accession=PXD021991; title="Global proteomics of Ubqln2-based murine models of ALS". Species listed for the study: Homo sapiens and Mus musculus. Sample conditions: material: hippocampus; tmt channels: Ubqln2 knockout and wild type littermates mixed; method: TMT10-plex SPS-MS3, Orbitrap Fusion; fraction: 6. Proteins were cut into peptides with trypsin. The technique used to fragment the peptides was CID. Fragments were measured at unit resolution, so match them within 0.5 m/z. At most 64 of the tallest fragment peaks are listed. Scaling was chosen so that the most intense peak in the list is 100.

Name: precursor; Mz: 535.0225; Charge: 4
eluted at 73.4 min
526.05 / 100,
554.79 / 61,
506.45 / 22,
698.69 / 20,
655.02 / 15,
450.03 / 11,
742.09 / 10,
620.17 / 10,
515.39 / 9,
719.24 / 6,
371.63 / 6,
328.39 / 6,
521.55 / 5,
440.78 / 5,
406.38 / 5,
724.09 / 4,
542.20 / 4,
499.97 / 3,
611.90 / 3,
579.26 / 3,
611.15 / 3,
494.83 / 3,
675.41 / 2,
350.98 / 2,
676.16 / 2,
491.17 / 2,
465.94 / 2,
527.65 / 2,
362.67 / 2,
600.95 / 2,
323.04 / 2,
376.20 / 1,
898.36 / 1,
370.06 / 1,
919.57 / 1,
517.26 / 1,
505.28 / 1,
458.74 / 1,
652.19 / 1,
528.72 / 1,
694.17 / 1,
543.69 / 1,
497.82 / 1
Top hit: [+229.1629]-TPNLSSSLPC[+57.0215]SHLDSHR (confidence 0.90)
Modified residues: a TMT 6/10/11-plex tag on the N-terminus and carbamidomethylation on C10; Chemical formula: C86[13C]4H146N27[15N]O30S; Calculated mass: 2136.0585 Da; Cleavages seen: 5 of 16; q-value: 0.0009; Observed mass: 2136.061 Da; Order not shown by the fragments: T1-N3, P9-R17
Marked peaks:
| m/z | ion |
|---|---|
| 554.79 | y9(2+) |
| 611.15 | y10(2+) +L |
| 698.69 | y12(2+) +SS |
| 494.83 | y13(3+) +S |
| 542.20 | b3 +[+229.1629]-TPN |
| 742.09 | b5 +LS |
| 515.39 | b8(2+) +SSL |
| 724.09 | b5-H2O |
| 506.45 | y8(2+) or b8-H2O(2+) |